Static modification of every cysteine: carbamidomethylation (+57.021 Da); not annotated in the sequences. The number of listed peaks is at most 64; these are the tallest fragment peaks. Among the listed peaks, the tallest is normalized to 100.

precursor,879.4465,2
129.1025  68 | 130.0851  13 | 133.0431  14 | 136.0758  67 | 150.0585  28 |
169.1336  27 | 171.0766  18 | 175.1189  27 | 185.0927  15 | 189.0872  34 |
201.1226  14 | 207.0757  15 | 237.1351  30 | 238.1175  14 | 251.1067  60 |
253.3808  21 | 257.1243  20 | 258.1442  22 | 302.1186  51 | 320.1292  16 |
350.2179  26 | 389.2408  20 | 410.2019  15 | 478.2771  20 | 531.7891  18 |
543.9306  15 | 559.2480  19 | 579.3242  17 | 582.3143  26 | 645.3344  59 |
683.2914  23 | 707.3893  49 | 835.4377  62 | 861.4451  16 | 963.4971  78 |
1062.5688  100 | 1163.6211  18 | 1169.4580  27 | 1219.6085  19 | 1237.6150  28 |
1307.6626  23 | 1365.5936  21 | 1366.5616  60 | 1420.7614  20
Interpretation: VHLQTQQQVTSGLSTM (very strong, 99%)
Modifications: none | Calculated monoisotopic mass: 1756.8778 Da | Explained intensity: 56% | Backbone bonds with an ion: 13 of 15 | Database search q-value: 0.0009 | Source protein: Mitochondrial dicarboxylate carrier (NEMVEDRAFT_v1g189804, A7SH35) | Location: 45-60 | Organism: Nematostella vectensis | Observed mass: 1756.878 Da
Peak labels: 1062.5688 = b9, 963.4971 = b8, 835.4377 = b7, 251.1067 = y2, 645.3344 = b12-H2O++, 707.3893 = b6, 189.0872 = int TS, 237.1351 = b2, 150.0585 = y1, 582.3143 = b10++, 350.2179 = b3, 1307.6626 = b12, 258.1442 = int SGL, 478.2771 = b4, 1420.7614 = b13, 257.1243 = int QQ, 1163.6211 = b10, 171.0766 = int TS-H2O, 531.7891 = b9++, 579.3242 = b5, 320.1292 = y3-H2O, 201.1226 = int VT

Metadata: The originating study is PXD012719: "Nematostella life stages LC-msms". Biological source: Nematostella vectensis. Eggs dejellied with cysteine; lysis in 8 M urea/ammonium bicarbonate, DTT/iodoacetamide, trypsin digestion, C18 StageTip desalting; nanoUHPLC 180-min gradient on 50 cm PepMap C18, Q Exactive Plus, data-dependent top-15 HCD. The protease here was trypsin. Fragmented by HCD.